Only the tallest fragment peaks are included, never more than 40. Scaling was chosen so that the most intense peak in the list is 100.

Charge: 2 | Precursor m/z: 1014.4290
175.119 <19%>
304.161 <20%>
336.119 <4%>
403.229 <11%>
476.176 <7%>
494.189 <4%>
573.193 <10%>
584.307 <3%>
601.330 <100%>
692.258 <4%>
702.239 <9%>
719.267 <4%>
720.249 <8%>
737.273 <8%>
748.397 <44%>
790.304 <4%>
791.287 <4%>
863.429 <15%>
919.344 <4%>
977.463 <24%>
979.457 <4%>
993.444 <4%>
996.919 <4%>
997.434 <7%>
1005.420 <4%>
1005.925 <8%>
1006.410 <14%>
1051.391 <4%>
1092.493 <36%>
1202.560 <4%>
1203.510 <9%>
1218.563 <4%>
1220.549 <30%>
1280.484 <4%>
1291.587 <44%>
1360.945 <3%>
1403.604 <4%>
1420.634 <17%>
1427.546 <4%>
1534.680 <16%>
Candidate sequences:
1. YGDGTNEAQDNDFPTVER 90%
Formula: C84H122N24O35 | From protein: Up-regulator of cell proliferation (URGCP, Q8TCY9) | Species: Homo sapiens | Precursor neutral mass: 2026.843 Da | Stretches of unproven order: Y1-D3, G4-T5, P14-T15
Matched peaks: 175.119 y1, 304.161 y2, 336.119 b3, 403.229 y3, 476.176 b5-H2O, 494.189 b5, 584.307 y5-NH3, 601.330 y5, 719.267 b7-H2O, 720.249 b7-NH3, 737.273 b7, 748.397 y6, 790.304 b8-H2O, 791.287 b8-NH3, 863.429 y7, 919.344 b9-NH3, 977.463 y8, 1005.420 parent-H2O²⁺, 1005.925 parent-NH3²⁺, 1051.391 b10, 1092.493 y9, 1220.549 y10, 1291.587 y11, 1403.604 y12-NH3, 1420.634 y12, 1427.546 b13, 1534.680 y13

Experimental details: The material is from Homo sapiens. Sample conditions: strain: LoVo. The digestion used trypsin. Frag. method: HCD.